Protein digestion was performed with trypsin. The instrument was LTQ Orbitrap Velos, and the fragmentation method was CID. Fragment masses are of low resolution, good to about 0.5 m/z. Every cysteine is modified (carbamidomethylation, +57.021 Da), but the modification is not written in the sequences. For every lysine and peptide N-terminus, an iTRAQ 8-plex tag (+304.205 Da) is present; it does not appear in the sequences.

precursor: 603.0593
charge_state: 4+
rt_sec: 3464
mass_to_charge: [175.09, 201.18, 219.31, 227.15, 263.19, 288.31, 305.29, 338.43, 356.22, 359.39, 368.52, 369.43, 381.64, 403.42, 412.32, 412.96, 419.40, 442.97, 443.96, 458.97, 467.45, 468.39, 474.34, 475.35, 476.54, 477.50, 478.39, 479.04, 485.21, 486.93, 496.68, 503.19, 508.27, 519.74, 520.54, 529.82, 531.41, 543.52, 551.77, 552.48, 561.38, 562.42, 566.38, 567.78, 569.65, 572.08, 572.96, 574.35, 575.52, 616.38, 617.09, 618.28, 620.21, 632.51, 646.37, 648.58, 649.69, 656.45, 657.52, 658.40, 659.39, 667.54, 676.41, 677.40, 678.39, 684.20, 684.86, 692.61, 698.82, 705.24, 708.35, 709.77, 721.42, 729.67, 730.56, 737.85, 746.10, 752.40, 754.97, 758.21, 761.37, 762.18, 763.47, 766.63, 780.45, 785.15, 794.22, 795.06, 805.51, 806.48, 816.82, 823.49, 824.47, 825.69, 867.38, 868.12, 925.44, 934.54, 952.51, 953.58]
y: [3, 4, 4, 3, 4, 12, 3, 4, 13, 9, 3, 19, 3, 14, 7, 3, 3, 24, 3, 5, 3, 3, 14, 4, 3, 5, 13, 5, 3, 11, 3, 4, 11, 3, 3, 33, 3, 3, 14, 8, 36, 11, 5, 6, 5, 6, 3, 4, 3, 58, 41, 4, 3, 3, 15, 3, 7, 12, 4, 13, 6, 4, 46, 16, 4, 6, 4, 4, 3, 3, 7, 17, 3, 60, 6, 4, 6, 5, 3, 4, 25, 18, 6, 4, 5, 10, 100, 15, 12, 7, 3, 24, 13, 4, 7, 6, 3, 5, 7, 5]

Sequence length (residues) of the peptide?
15 residues long.

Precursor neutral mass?
It comes to 2408.208 Da, via (m/z − 1.00728) × 4.

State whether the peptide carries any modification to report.
Yes, the peptide carries oxidation on M4.

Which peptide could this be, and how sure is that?
1) KFAM[Oxidation]EPEEFDSDALR (confident, 99%)

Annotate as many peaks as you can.
288.31 (y2) | 359.39 (y3) | 474.34 (y4) | 561.38 (y5) | 676.41 (y6) | 823.49 (y7) | 952.51 (y8) | 369.43 (b1++) | 442.97 (b2++) | 478.39 (b3++) | 616.38 (b5++) | 729.67 (b7++) | 794.22 (b8++) | 658.40 (y6-H2O) | 403.42 (y7-H2O++) | 785.15 (b8-H2O++) | 475.35 (y4 isotope) | 562.42 (y5 isotope) | 677.40 (y6 isotope) | 824.47 (y7 isotope) | 953.58 (y8 isotope)

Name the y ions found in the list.
y2, y3, y4, y5, y6, y7 and y8.

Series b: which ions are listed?
b1, b2, b3, b5, b7 and b8.

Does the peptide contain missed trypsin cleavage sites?
1 found, after K1.

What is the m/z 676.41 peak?
The peak at m/z 676.41 comes from y6, that is, the last 6 residues (DSDALR), charge 1+.